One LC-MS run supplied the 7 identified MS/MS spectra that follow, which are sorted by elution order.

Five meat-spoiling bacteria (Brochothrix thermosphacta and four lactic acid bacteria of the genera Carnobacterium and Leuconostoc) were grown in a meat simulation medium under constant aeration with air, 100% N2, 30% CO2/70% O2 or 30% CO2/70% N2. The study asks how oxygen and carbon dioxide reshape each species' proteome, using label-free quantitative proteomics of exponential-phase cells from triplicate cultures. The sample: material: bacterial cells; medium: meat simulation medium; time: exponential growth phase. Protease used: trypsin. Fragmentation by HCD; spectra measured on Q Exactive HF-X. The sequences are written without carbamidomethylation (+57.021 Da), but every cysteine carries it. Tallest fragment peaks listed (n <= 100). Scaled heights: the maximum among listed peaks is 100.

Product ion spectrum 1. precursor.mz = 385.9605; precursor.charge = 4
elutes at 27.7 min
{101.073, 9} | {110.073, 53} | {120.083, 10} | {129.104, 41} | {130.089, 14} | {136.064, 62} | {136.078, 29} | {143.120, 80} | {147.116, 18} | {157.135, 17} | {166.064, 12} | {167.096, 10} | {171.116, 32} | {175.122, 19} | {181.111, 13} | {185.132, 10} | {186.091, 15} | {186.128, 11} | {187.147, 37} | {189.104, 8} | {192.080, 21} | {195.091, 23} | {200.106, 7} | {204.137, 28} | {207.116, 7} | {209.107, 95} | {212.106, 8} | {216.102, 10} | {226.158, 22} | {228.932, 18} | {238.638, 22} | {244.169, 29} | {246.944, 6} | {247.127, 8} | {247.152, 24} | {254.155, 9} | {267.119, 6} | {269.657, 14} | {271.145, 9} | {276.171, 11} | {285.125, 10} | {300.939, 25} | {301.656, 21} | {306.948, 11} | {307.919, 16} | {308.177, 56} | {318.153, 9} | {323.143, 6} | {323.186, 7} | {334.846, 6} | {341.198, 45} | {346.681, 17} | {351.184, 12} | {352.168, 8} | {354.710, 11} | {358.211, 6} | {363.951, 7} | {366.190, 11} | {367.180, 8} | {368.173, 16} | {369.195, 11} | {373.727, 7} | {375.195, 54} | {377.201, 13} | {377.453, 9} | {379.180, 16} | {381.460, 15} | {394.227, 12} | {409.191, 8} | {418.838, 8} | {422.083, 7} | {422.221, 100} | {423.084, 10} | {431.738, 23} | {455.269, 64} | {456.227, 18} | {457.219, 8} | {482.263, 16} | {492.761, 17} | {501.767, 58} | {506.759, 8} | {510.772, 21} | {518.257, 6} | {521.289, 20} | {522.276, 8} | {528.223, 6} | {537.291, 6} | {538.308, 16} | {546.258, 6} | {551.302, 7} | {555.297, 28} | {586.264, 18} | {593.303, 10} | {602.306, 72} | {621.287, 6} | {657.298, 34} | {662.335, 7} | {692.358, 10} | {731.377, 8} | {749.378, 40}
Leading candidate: AHVNVGTIGHVDHGK - secure
Explained intensity: 44%
Bonds covered: 13 of 14
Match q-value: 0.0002
Neutral mass: 1539.813 Da
What each peak is:
110.073,imm(H)
129.104,y1-H2O
130.089,y1-NH3
147.116,y1
181.111,a2
186.128,y2-H2O
204.137,y2
209.107,b2
271.145,int NVG
308.177,b3
323.186,y3-H2O
341.198,y3
346.681,y6 2+
351.184,int HVN
352.168,int HVD
366.190,y7-H2O 2+
375.195,y7 2+
381.460,parent-H2O 4+
394.227,a4
409.191,int GHVD
422.221,b4
431.738,y8 2+
456.227,y4
482.263,y9 2+
501.767,y10-H2O 2+
510.772,y10 2+
521.289,b5
537.291,y5-H2O
551.302,y11-H2O 2+
555.297,y5
662.335,b7-NH3
692.358,y6
749.378,y7
Further peaks fit a co-eluting peptide: GLM(+15.99)PNPK [z=2] - b2 171.116, y2 244.169, b3 318.153, y3 358.211, y4 455.269, y5 602.306

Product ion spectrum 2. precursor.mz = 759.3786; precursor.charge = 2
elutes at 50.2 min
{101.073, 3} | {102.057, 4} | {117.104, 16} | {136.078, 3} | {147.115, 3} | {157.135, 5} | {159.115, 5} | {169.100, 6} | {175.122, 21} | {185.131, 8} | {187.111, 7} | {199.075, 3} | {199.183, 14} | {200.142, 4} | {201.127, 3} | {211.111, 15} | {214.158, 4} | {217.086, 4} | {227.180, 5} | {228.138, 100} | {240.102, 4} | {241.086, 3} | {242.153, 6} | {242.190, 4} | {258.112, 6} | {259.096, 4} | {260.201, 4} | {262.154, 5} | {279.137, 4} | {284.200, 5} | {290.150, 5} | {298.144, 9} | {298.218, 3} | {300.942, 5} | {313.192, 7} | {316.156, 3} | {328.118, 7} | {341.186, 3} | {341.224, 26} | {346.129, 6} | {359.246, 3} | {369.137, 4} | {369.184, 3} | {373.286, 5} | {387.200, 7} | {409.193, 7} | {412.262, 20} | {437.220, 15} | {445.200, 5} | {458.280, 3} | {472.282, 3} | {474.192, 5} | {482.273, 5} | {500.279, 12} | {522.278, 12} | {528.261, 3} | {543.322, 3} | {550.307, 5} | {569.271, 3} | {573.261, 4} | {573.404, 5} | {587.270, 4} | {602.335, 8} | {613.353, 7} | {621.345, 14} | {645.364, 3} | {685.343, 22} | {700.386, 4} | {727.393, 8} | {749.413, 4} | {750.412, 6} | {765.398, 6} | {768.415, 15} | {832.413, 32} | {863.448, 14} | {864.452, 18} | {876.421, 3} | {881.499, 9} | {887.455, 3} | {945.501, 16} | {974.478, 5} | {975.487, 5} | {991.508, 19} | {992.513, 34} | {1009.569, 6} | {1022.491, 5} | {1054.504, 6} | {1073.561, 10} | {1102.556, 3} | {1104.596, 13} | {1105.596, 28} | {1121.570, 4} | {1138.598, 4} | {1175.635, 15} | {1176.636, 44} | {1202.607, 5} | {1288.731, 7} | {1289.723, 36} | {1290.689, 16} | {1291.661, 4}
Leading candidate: VSEEQLFYLM(+15.99)SR - secure
Explained intensity: 22%
Bonds covered: 10 of 11
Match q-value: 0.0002
Neutral mass: 1516.743 Da
What each peak is:
101.073,imm(Q)
102.057,imm(E)
136.078,imm(Y)
159.115,a2
169.100,b2-H2O
175.122,y1
187.111,b2
262.154,y2
298.144,b3-H2O
316.156,b3
409.193,y3
445.200,b4
458.280,y4-CH4SO
522.278,y4
573.261,b5
685.343,y5
768.415,y6-CH4SO
832.413,y6
881.499,y7-CH4SO
945.501,y7
1073.561,y8
1202.607,y9
Further peaks fit a co-eluting peptide: VQIAIQNQAIFDR [z=2] - b2 228.138, y2 290.150, b3 341.224, b4 412.262, y3 437.220, y4 550.307, y5 621.345, y7 863.448, y8 991.508, y9 1104.596, y10 1175.635

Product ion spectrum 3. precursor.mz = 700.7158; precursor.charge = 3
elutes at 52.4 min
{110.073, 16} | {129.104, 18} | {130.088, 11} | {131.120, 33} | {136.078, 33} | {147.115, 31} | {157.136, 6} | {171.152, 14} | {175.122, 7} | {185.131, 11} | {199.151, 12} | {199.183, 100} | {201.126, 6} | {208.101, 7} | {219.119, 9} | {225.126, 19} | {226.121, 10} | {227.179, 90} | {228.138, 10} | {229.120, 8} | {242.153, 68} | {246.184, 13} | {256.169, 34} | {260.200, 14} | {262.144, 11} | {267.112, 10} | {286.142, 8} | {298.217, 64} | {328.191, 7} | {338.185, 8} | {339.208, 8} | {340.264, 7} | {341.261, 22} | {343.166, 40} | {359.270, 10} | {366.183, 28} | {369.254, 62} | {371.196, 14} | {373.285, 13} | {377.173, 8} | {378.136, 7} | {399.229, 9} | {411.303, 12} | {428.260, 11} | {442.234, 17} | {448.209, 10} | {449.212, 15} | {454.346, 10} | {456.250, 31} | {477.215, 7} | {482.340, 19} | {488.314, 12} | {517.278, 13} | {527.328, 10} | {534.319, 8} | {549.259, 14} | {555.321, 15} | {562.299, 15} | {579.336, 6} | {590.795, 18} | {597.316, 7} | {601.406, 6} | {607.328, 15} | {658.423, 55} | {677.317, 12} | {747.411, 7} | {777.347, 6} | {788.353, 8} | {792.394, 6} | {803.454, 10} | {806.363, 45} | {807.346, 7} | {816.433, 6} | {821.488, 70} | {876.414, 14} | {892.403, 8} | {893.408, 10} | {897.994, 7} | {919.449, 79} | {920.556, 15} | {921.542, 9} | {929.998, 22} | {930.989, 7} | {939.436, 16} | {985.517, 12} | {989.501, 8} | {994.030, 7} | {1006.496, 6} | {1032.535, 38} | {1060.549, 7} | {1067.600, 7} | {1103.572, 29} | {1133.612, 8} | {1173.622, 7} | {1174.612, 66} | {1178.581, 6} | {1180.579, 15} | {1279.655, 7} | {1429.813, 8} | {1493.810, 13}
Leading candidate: IQVEHPVTEM(+15.99)VYGIDLIK - secure
Explained intensity: 33%
Bonds covered: 13 of 17
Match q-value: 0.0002
Neutral mass: 2099.126 Da
What each peak is:
110.073,imm(H)
129.104,y1-H2O
130.088,y1-NH3
136.078,imm(Y)
147.115,y1
225.126,b2-NH3
242.153,b2
260.200,y2
286.142,int GID
366.183,int VEH
373.285,y3
378.136,int TEM(+15.99)
399.229,int GIDL
449.212,int YGID
488.314,y4
517.278,b9 2+
579.336,a5
590.795,b10 2+
601.406,y5
607.328,b5
658.423,y6
747.411,y13 2+
803.454,b7
821.488,y7
897.994,y16-CH4SO 2+
920.556,y8
929.998,y16 2+
985.517,y17-NH3 2+
994.030,y17 2+
1067.600,y9
1180.579,b10
1279.655,b11
1429.813,y13-CH4SO
1493.810,y13
Further peaks fit a co-eluting peptide: LLAAIIEQTADDK [z=2] - b2 227.179, y2 262.144, b3 298.217, b4 369.254, y3 377.173, y4 448.209, b5 482.340, y5 549.259, y6 677.317, y7 806.363, y8 919.449, y9 1032.535, y10 1103.572, y11 1174.612

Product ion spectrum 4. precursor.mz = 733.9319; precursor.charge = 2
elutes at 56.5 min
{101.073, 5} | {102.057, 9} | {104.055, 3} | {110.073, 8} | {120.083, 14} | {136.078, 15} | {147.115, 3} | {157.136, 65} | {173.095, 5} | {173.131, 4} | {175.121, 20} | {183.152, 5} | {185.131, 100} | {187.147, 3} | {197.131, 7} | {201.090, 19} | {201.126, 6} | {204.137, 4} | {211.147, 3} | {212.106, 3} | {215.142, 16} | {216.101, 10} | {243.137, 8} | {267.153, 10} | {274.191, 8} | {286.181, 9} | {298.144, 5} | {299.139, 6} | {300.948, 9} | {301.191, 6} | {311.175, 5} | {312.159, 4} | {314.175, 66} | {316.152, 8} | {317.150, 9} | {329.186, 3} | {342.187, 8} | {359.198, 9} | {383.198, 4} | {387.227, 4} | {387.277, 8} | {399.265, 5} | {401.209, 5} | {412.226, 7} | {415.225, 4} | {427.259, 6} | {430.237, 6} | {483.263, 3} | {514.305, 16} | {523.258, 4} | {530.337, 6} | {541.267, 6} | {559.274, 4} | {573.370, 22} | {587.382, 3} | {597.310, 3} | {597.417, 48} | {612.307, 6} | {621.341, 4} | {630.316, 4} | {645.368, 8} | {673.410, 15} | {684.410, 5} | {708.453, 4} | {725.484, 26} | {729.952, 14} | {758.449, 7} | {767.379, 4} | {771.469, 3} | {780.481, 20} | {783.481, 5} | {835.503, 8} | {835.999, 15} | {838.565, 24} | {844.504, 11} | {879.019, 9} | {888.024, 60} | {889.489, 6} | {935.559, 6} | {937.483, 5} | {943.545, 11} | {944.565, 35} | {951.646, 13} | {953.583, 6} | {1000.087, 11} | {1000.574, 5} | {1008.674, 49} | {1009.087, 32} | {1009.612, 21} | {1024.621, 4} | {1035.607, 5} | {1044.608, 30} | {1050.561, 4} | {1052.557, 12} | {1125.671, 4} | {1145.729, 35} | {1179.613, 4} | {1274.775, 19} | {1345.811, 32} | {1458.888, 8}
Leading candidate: MPLTAGIVGLPNVGK - probable
Explained intensity: 6%
Bonds covered: 8 of 14
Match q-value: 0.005
Neutral mass: 1465.849 Da
What each peak is:
104.055,imm(M)
147.115,y1
204.137,y2
286.181,y3-NH3
342.187,b3
514.305,y5
684.410,y7
783.481,y8
935.559,b10-H2O
953.583,y10
1024.621,y11
1125.671,y12

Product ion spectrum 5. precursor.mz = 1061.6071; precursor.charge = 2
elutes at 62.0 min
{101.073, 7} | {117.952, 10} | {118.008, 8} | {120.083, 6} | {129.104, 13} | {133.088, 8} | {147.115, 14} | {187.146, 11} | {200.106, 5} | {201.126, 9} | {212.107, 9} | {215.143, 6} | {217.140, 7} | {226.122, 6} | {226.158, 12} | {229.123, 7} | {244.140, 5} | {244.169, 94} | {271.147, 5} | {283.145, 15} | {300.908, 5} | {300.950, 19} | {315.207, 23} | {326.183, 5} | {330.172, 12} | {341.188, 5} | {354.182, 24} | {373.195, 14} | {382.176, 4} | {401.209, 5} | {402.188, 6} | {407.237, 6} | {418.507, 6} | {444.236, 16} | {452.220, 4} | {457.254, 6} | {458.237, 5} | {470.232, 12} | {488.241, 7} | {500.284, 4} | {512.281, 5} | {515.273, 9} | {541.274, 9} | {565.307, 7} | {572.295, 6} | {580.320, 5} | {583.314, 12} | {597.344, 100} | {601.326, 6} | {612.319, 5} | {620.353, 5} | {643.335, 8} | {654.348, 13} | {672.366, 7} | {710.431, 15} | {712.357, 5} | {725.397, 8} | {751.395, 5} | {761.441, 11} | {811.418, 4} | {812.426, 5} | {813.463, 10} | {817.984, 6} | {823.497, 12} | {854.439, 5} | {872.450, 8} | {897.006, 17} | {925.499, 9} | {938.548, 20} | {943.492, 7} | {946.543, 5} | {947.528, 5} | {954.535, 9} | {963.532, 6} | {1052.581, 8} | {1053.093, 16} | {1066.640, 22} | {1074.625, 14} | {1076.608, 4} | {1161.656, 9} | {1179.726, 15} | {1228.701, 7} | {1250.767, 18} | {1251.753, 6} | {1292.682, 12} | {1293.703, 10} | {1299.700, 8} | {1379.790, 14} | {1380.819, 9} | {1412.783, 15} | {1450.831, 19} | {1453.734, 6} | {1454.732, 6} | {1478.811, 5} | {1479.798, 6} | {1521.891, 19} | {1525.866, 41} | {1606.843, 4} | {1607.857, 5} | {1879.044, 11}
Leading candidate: TIDASLAAEALKDIIPNAAPK - secure
Explained intensity: 63%
Bonds covered: 18 of 20
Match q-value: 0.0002
Neutral mass: 2121.200 Da
What each peak is:
129.104,y1-H2O
147.115,y1
187.146,a2
201.126,int SL
212.107,int PN
215.143,b2
226.158,y2-H2O
229.123,int ID
244.169,y2
283.145,int PNA
315.207,y3
330.172,b3
354.182,int PNAA
401.209,b4
470.232,b5-H2O
488.241,b5
500.284,y5
580.320,y6-NH3
583.314,b6-H2O
597.344,y6
601.326,b6
654.348,b7-H2O
672.366,b7
710.431,y7
725.397,b8-H2O
761.441,y15 2+
817.984,y16 2+
854.439,b9-H2O
872.450,b9
938.548,y9
943.492,b10
954.535,y19 2+
1053.093,parent-NH3 2+
1066.640,y10
1179.726,y11
1250.767,y12
1299.700,b13
1379.790,y13
1412.783,b14
1450.831,y14
1521.891,y15
1525.866,b15
1879.044,b19

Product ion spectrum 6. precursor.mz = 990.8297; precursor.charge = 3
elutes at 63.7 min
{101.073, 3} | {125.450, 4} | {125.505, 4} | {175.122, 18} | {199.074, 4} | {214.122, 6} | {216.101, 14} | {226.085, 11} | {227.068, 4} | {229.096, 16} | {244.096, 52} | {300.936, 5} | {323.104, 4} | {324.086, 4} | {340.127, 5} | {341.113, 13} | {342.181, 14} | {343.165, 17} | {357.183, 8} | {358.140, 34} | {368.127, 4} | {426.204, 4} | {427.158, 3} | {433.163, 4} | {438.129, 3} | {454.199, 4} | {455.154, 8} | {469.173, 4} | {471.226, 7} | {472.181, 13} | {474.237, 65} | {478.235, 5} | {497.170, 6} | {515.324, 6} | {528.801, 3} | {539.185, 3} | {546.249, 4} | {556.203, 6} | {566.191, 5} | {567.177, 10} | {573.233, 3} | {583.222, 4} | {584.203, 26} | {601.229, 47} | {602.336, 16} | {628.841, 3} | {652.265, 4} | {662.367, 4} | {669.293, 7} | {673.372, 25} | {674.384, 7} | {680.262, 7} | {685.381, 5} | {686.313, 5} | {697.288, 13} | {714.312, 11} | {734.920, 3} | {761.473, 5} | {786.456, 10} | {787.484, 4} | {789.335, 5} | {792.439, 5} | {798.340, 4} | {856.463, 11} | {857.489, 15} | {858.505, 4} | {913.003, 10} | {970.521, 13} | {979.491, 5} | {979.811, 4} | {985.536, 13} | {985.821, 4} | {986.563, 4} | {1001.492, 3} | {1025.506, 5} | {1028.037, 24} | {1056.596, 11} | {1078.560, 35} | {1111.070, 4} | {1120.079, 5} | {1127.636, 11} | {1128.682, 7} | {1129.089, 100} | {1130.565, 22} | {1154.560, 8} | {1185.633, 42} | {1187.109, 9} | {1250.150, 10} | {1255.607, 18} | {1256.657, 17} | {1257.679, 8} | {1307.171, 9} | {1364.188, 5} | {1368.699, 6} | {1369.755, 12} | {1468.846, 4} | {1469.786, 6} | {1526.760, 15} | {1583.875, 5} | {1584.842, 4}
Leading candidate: NENNEITTDDIQDVIEAAQAIAKPSDR - secure
Explained intensity: 71%
Bonds covered: 22 of 26
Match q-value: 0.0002
Neutral mass: 2969.467 Da
What each peak is:
101.073,imm(Q)
175.122,y1
216.101,a2
226.085,b2-H2O
227.068,b2-NH3
229.096,int NN
244.096,b2
340.127,b3-H2O
341.113,b3-NH3
343.165,int QDV
357.183,int NEI
358.140,b3
433.163,int TTDD
455.154,b4-NH3
471.226,int NNEI
472.181,b4
474.237,y4
528.801,y10 2+
573.233,a5
583.222,b5-H2O
584.203,b5-NH3
601.229,b5
602.336,y5
628.841,y12 2+
673.372,y6
685.381,y13 2+
697.288,b6-NH3
714.312,b6
734.920,y14 2+
786.456,y7
792.439,y15 2+
798.340,b7-NH3
856.463,y16 2+
857.489,y8
913.003,y17 2+
970.521,y18 2+
1028.037,y19 2+
1056.596,y10
1078.560,y20 2+
1120.079,y21-H2O 2+
1127.636,y11
1129.089,y21 2+
1185.633,y22 2+
1250.150,y23 2+
1307.171,y24 2+
1364.188,y25 2+
1369.755,y13
1468.846,y14
1583.875,y15
Further peaks fit a co-eluting peptide: VNQIGTLTETFDAIEMAK [z=2] - b2 214.122, b3 342.181, y6 662.367, y9 1025.506, y10 1154.560, y11 1255.607, y14 1526.760

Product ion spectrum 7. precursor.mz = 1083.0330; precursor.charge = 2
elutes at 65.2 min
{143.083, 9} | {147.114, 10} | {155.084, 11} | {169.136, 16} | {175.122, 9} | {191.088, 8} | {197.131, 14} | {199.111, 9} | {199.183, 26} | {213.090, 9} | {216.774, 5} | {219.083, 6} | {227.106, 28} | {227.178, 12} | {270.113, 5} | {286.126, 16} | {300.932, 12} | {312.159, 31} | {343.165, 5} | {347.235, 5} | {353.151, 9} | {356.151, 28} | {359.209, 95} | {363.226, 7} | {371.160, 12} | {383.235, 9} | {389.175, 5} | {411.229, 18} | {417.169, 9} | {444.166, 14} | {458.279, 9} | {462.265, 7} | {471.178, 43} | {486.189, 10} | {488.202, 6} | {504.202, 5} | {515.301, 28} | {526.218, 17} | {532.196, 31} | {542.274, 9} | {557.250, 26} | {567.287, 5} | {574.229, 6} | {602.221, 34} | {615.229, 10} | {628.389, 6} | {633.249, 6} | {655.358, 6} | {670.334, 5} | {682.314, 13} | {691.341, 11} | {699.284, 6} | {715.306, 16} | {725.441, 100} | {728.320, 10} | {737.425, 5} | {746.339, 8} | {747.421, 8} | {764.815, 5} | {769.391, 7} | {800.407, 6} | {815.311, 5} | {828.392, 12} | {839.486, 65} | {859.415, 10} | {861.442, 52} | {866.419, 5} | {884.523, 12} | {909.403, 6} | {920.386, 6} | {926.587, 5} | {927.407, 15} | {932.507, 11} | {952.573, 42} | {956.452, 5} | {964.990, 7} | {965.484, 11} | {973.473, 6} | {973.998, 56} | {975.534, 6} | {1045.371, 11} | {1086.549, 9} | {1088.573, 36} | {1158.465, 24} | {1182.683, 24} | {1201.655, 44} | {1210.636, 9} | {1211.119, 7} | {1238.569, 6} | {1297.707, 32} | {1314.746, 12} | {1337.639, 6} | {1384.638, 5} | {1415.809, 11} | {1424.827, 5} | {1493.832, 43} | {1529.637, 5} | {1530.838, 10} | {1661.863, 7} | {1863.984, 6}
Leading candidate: SMPGMMDTILNIGLNDDTVK - probable
Explained intensity: 22%
Bonds covered: 12 of 19
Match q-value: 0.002
Neutral mass: 2164.051 Da
What each peak is:
147.114,y1
191.088,a2
219.083,b2
347.235,y3
462.265,y4
486.189,b5-H2O
504.202,b5
691.341,y6
861.442,y8
964.990,y18-H2O 2+
965.484,y18-NH3 2+
973.998,y18 2+
1088.573,y10
1201.655,y11
1297.707,y12-NH3
1314.746,y12
1415.809,y13
1530.838,y14
1661.863,y15